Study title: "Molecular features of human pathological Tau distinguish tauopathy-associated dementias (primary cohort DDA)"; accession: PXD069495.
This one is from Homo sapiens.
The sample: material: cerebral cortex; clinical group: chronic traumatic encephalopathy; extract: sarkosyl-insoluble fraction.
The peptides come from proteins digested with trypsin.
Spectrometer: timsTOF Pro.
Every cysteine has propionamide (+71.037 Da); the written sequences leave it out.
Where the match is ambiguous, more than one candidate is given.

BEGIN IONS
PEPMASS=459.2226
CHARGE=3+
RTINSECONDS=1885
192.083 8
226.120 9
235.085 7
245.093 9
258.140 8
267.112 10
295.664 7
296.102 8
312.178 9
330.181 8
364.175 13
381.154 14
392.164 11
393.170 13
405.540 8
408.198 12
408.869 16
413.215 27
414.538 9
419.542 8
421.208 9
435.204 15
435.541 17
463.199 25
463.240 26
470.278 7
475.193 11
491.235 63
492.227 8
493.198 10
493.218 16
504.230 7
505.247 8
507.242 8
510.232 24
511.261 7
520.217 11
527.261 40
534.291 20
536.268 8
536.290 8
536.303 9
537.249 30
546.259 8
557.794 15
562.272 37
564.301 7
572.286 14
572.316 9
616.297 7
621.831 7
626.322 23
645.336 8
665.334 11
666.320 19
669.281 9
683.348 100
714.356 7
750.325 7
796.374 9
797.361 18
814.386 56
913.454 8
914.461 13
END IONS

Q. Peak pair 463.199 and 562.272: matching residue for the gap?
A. The residue matching the gap of 99.073 is valine (V), residue mass 99.068.

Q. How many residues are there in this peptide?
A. 12 residues.

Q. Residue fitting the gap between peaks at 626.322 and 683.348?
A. The gap equals 57.026 and corresponds to glycine (G), which has a residue mass of 57.021.

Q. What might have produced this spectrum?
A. {"APM[Oxidation]FVMGVNHEK": "90%", "AP[Oxidation]MFVMGVNHEK": "5%"}
Localization is not certain.

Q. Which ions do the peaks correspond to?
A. 413.22 [y3], 527.26 [y4], 626.32 [y5], 683.35 [y6], 814.39 [y7], 913.45 [y8], 435.54 [y11+++], 463.20 [b4], 562.27 [b5], 750.33 [b7], 258.14 [y2-H2O], 510.23 [y4-NH3], 665.33 [y6-H2O], 666.32 [y6-NH3], 796.37 [y7-H2O], 797.36 [y7-NH3], 435.20 [a4], 245.09 [int PM[Oxidation]], 392.16 [int PM[Oxidation]F], 408.20 [int GVNH], 491.24 [int PM[Oxidation]FV]